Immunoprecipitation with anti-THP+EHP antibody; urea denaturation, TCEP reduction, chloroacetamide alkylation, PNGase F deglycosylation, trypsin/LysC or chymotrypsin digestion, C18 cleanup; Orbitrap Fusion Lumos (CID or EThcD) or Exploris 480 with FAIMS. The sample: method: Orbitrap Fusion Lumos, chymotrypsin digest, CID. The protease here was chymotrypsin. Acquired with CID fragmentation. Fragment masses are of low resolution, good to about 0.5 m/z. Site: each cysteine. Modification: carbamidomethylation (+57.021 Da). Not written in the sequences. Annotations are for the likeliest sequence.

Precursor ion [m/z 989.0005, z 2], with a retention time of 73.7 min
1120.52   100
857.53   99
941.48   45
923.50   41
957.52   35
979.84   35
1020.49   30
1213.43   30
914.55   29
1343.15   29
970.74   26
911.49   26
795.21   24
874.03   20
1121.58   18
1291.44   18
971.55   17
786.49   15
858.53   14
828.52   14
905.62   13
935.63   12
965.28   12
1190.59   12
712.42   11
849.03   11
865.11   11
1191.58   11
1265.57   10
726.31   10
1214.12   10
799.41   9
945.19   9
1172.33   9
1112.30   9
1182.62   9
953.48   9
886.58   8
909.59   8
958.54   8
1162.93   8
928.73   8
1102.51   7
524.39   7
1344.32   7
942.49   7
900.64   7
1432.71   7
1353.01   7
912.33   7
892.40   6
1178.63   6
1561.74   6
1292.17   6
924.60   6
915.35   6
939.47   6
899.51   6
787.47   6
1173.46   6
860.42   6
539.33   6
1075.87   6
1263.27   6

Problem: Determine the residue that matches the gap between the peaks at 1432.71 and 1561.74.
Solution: Gap of 129.03 observed, consistent with residue mass 129.04 for glutamate (E).

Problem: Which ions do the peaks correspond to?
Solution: b7 = 712.42, b8 = 799.41, y8 = 857.53, y8 isotope = 858.53, b17^2+ = 874.03, b9 = 886.58, b18^2+ = 923.50, b10-18 = 939.47, b10 = 957.52, b10 isotope = 958.54, precursor-18^2+ = 979.84, y9 = 1020.49, b11-18 = 1102.51, b11 = 1120.52, b11 isotope = 1121.58, y11 = 1178.63, y12 = 1265.57, b14 = 1432.71, b15 = 1561.74

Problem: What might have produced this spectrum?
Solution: {"GKLDGQISSAYPSQEGQVL": 0.99}

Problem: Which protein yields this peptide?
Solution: Pancreatic adenocarcinoma up-regulated factor (ZG16B, Q96DA0), residues 110 to 128.

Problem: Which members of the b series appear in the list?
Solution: b7, b8, b9, b10, b11, b14, b15, b17 and b18.